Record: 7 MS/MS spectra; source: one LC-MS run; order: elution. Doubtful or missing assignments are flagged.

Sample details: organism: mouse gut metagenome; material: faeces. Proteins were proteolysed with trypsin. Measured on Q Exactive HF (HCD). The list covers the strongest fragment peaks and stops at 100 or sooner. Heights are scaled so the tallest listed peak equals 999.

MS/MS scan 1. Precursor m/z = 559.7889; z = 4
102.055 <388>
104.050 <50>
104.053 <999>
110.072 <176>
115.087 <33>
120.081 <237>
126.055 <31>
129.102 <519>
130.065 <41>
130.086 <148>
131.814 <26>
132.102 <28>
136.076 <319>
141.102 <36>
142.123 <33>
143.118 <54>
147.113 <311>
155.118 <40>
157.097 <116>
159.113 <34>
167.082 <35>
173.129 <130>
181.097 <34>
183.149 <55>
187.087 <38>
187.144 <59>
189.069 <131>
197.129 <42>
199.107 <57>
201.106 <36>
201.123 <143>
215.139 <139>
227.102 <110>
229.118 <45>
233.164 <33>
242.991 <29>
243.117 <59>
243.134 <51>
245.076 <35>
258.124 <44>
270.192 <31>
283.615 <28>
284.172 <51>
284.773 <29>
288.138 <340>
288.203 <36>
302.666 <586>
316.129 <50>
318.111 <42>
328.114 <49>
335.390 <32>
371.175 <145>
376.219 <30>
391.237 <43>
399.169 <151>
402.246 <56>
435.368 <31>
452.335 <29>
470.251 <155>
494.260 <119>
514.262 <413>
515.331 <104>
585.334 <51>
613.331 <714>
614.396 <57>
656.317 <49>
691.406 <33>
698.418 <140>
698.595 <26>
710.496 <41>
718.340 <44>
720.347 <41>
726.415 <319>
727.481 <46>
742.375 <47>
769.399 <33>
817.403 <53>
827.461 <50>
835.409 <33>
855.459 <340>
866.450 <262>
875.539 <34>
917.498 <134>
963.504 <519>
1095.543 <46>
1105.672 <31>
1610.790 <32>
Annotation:
  147.11 y1
  284.17 y2
  470.25 y3
  656.32 y5
  769.40 y6
  866.45 y7
  963.50 y8
  270.19 b2
  514.26 b4
  613.33 b5
  726.42 b6
  855.46 b7
  129.10 y1-18
  130.09 y1-17
  585.33 a5
  698.42 a6
  827.46 a7
  157.10 internal GV
  189.07 internal MG
  201.12 internal EV-28
  215.14 internal IE-28
  229.12 internal EV
  243.13 internal IE
  245.08 internal DE
  288.14 internal MGV
  318.11 internal EMG
  494.26 internal PPIAD
  720.35 internal PIADWH
  102.06 imm. E
  104.05 imm. M
  110.07 imm. H
First choice: LRDEVIEMGVMPPIADWHK (confident, 99%)

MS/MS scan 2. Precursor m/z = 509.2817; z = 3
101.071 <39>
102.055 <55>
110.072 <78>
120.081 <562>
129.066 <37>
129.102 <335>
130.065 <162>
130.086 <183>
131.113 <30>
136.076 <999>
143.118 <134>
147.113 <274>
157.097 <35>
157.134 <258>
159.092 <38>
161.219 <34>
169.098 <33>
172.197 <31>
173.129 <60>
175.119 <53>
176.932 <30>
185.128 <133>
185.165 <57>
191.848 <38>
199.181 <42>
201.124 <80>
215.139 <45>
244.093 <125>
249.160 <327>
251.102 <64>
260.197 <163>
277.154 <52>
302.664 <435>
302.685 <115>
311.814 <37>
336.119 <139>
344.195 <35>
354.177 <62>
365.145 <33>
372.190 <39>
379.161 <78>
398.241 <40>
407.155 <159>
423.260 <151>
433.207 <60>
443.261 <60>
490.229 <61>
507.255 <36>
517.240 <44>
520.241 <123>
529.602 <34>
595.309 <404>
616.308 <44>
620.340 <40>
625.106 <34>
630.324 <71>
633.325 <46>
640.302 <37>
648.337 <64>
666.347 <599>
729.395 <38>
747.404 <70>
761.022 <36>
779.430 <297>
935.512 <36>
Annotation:
  147.11 y1
  260.20 y2
  423.26 y3
  595.31 y5
  666.35 y6
  779.43 y7
  935.51 y9
  277.15 b2
  648.34 b7
  747.40 b8
  129.10 y1-18
  130.09 y1-17
  630.32 b7-18
  729.40 b8-18
  249.16 a2
  620.34 a7
  101.07 internal AG-28
  129.07 internal AG
  157.10 internal GV
  157.13 internal LA-28
  185.13 internal LA
  244.09 internal AGD
  251.10 internal YS
  336.12 internal GDY
  365.15 internal YSGG
  407.16 internal AGDY
  136.08 imm. Y
First choice: IYSGGLGVLAGDYIK (likely, 65%); IYSGGLGVLAGDYLK (unlikely, 35%)

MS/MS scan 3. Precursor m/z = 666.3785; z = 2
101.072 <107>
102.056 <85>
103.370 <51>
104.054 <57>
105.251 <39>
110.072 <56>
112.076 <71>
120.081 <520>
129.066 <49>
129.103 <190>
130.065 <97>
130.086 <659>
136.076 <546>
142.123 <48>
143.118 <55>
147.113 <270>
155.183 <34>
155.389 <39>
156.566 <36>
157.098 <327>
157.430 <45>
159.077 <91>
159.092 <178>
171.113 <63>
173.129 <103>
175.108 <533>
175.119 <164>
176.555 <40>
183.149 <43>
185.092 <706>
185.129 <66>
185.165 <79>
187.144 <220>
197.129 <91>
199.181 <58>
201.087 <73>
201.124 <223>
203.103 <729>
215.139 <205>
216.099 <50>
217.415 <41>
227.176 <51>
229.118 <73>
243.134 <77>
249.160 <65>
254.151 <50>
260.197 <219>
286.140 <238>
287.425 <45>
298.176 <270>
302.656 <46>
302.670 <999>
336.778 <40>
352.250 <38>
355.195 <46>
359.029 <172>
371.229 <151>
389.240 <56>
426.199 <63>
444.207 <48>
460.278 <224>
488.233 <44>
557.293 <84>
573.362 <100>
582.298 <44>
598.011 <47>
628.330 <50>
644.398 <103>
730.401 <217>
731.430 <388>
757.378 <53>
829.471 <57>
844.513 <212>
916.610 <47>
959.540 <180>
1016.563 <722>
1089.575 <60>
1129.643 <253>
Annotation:
  147.11 y1
  260.20 y2
  389.24 y3
  460.28 y4
  573.36 y5
  644.40 y6
  731.43 y7
  844.51 y8
  959.54 y9
  1016.56 y10
  1129.64 y11
  203.10 b2
  488.23 b5
  129.10 y1-18
  130.09 y1-17
  371.23 y3-18
  185.09 b2-18
  298.18 b3-18
  355.20 b4-18
  175.11 a2
  143.12 internal LG-28
  159.08 internal SA
  171.11 internal LG
  173.13 internal LS-28
  185.13 internal AL
  187.14 internal TL-28
  197.13 internal TL-18
  201.09 internal AE
  201.12 internal LS
  215.14 internal TL
  229.12 internal DL
  243.13 internal EL
  286.14 internal LGD
  102.06 imm. E
First choice: TTLGDLSALAELK (confident, 99%)

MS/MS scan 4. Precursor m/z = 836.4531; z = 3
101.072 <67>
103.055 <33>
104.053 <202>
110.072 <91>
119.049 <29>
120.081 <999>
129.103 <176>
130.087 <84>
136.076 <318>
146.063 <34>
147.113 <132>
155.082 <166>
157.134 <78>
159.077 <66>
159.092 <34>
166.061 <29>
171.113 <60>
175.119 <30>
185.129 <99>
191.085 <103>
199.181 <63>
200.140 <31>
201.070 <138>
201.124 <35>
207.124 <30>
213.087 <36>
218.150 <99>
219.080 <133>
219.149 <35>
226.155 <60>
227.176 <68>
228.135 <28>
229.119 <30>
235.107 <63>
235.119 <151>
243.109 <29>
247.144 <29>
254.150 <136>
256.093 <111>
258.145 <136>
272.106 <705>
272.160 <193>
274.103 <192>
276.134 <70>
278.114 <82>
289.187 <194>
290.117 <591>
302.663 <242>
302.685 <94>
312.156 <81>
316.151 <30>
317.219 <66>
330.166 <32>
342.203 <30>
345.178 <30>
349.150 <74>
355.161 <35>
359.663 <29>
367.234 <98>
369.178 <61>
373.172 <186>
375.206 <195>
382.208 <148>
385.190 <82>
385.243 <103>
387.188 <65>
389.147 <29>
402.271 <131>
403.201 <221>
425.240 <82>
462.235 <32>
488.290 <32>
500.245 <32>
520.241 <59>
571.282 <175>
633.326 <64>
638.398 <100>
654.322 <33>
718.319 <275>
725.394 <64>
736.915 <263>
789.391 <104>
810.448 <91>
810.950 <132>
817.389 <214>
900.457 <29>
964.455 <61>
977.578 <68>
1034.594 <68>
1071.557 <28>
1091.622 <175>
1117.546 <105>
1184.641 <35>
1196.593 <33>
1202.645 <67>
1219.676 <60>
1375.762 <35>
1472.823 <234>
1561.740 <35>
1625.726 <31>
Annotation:
  147.11 y1
  218.15 y2
  289.19 y3
  402.27 y4
  638.40 y6
  977.58 y9
  1034.59 y10
  1091.62 y11
  1219.68 y12
  1375.76 y14
  1472.82 y15
  736.92 y15^2+
  810.45 y16^2+
  219.08 b2
  290.12 b3
  403.20 b4
  129.10 y1-18
  130.09 y1-17
  200.14 y2-18
  201.12 y2-17
  272.16 y3-17
  385.24 y4-17
  1202.65 y12-17
  201.07 b2-18
  272.11 b3-18
  385.19 b4-18
  191.09 a2
  375.21 a4
  155.08 internal PG
  157.13 internal AL-28
  159.08 internal SA
  171.11 internal AV
  185.13 internal AL
  199.18 internal LL-28
  219.15 internal VF-28
  227.18 internal LL
  228.14 internal VQ
  229.12 internal LD
  243.11 internal QGG
  247.14 internal VF
  254.15 internal PGV
  256.09 internal DSA-18
  258.15 internal SAV
  274.10 internal DSA
  316.15 internal LDS
  342.20 internal LLD
  373.17 internal DSAV
  382.21 internal PGVQ
  387.19 internal LDSA
  101.07 imm. Q
  104.05 imm. M
  110.07 imm. H
  120.08 imm. F
  810.95 y16^2+ isotope
First choice: MSALLDSAVFPGVQGGPLEHVIAAK (confident, 99%)

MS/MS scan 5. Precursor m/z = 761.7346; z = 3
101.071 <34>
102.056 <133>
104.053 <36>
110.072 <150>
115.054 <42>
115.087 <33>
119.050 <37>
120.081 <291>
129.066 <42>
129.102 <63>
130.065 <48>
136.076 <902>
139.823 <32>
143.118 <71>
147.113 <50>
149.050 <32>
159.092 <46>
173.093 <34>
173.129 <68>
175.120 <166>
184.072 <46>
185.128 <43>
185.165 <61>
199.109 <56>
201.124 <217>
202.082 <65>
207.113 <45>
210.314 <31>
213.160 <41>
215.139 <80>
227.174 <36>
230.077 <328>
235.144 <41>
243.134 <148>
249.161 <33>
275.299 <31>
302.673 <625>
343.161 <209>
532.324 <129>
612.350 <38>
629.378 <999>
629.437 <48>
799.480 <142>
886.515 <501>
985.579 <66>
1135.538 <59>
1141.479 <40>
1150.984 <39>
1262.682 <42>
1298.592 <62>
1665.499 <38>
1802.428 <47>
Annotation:
  175.12 y1
  532.32 y4
  629.38 y5
  799.48 y7
  886.52 y8
  985.58 y9
  1262.68 y11
  230.08 b2
  343.16 b3
  1135.54 b10
  1298.59 b11
  612.35 y5-17
  202.08 a2
  215.14 internal LE-28
  243.13 internal LE
  102.06 imm. E
  110.07 imm. H
  120.08 imm. F
  136.08 imm. Y
First choice: NDLEGLEHLNYVSGIPPFLR (confident, 99%)

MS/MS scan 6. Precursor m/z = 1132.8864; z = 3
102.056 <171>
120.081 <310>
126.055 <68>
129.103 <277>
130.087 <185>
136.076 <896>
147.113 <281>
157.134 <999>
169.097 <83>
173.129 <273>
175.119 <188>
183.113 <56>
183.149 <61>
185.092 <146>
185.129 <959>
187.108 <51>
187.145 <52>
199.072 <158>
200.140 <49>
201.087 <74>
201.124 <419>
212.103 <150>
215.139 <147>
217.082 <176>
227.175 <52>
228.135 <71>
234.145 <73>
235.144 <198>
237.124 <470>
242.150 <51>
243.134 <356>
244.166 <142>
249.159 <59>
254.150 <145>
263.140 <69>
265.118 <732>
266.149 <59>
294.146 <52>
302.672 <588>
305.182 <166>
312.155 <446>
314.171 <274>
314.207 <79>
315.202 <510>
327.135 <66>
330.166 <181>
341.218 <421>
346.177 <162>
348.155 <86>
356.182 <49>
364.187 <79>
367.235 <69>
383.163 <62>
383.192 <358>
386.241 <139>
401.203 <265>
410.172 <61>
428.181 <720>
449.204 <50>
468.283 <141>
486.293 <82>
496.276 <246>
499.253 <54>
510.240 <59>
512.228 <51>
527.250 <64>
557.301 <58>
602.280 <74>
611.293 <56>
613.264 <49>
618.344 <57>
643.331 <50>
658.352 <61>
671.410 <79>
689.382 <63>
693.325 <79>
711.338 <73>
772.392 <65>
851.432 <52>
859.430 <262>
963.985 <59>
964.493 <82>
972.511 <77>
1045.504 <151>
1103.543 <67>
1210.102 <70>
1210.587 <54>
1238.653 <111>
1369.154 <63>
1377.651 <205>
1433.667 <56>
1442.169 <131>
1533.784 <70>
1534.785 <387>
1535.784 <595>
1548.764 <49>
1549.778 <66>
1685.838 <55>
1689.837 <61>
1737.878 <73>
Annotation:
  147.11 y1
  315.20 y3
  386.24 y4
  557.30 y6
  658.35 y7
  772.39 y8
  859.43 y9
  972.51 y10
  1103.54 y11
  1548.76 y16
  1685.84 y17
  963.99 y20^2+
  1045.50 y21^2+
  1210.10 y24^2+
  1377.65 y27^2+
  1442.17 y28^2+
  185.13 b2
  314.17 b3
  401.20 b4
  643.33 b6
  129.10 y1-18
  130.09 y1-17
  200.14 y2-18
  201.12 y2-17
  1369.15 y27-17^2+
  1433.67 y28-17^2+
  383.19 b4-18
  496.28 b5-18
  157.13 a2
  242.15 internal GAL
  312.16 internal LES-18
  330.17 internal LES
  102.06 imm. E
  136.08 imm. Y
  964.49 y20^2+ isotope
  1549.78 y16 isotope
First choice: ALESLEGDYSELYGALHGSTSLMLSNTGNAPAK (confident, 99%)

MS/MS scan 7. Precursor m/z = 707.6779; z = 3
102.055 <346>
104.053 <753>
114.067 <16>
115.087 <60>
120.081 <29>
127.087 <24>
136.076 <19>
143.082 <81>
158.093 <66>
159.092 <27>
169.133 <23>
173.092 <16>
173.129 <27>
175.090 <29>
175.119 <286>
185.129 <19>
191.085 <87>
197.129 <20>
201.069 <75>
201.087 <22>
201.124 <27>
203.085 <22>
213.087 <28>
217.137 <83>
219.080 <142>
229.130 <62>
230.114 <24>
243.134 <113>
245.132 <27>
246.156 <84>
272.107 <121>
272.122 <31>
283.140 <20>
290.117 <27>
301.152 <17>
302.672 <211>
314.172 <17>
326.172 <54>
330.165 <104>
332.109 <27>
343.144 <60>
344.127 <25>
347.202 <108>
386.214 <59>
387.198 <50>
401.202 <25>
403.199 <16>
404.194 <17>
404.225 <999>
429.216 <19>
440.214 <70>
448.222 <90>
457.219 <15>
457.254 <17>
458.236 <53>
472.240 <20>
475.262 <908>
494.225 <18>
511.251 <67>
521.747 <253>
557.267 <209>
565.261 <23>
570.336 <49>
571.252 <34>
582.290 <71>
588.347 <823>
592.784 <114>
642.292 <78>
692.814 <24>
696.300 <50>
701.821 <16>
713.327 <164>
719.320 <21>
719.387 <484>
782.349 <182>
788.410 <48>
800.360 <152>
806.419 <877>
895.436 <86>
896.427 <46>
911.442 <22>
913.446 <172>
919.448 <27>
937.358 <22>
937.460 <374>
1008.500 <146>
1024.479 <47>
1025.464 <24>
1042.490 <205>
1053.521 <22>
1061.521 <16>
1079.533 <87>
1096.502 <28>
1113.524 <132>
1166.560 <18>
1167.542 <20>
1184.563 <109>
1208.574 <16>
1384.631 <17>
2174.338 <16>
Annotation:
  175.12 y1
  246.16 y2
  347.20 y3
  404.23 y4
  475.26 y5
  588.35 y6
  719.39 y7
  806.42 y8
  937.46 y9
  1008.50 y10
  1079.53 y11
  1208.57 y12
  344.13 b3
  571.25 b5
  642.29 b6
  713.33 b7
  800.36 b8
  913.45 b9
  1042.49 b10
  1113.52 b11
  1184.56 b12
  158.09 y1-17
  229.13 y2-17
  386.21 y4-18
  387.20 y4-17
  457.25 y5-18
  458.24 y5-17
  570.34 y6-18
  788.41 y8-18
  919.45 y9-18
  1061.52 y11-18
  696.30 b7-17
  782.35 b8-18
  895.44 b9-18
  1024.48 b10-18
  1025.46 b10-17
  1096.50 b11-17
  1166.56 b12-18
  1167.54 b12-17
  1384.63 b14-18
  115.09 internal AA-28
  143.08 internal AA
  173.09 internal TA
  173.13 internal SI-28
  175.09 internal AM-28
  185.13 internal IA
  191.09 internal MS-28
  201.07 internal MS-18
  201.09 internal EA
  201.12 internal SI
  203.09 internal AM
  213.09 internal PD
  217.14 internal MI-28
  219.08 internal MS
  230.11 internal AAS
  243.13 internal IE
  245.13 internal MI
  272.11 internal AMS-18
  272.12 internal EAA
  290.12 internal AMS
  301.15 internal AGTA
  314.17 internal IEA
  326.17 internal PDL
  330.17 internal SIE
  401.20 internal ASIE
  403.20 internal SMIA
  440.21 internal PDLN
  511.25 internal PDLNA
  582.29 internal PDLNAA
  102.06 imm. E
  104.05 imm. M
First choice: MPDLNAASIEAAMSMIAGTAR (confident, 98%)